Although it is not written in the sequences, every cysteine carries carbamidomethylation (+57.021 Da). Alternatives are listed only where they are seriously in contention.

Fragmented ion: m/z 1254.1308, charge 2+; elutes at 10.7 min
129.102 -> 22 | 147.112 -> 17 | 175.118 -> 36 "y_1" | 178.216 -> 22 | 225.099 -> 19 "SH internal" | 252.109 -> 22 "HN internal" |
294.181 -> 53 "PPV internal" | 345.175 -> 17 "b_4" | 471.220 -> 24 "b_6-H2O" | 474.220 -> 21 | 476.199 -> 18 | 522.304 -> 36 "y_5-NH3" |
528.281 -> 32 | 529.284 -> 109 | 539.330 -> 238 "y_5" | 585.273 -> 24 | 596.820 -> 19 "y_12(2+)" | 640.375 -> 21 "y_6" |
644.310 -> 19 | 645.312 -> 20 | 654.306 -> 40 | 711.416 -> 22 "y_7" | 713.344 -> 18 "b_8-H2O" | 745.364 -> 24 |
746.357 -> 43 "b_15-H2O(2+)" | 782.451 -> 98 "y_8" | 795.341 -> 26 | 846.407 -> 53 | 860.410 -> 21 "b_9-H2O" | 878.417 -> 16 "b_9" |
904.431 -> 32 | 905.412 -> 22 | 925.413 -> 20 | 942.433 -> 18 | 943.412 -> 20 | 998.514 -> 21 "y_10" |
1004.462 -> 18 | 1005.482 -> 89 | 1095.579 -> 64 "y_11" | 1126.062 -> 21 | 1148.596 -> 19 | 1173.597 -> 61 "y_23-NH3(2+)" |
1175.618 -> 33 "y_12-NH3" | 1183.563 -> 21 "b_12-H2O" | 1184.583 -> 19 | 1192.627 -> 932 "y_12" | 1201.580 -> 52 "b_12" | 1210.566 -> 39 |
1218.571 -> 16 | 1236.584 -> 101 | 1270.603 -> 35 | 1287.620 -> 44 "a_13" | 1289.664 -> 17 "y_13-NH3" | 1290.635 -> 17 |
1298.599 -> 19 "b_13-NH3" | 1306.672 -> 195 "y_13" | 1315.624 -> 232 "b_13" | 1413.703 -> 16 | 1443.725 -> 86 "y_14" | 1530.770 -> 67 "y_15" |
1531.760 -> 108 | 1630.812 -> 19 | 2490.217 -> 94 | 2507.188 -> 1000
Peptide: GSISSGLEFVSHNPPSEAATPPVAR
Estimated confidence: 99%
Next best: none close
Modified residues: none | Molecular formula: C109H171N31O37 | Mass error: +0.7 ppm | Cleavages seen: 13 of 24 | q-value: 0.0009 | Stretches of unproven order: G1-S4, S5-F9, S16-E17, P21-A24

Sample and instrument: For digestion, trypsin was used. Spectrometer: Orbitrap Fusion Lumos.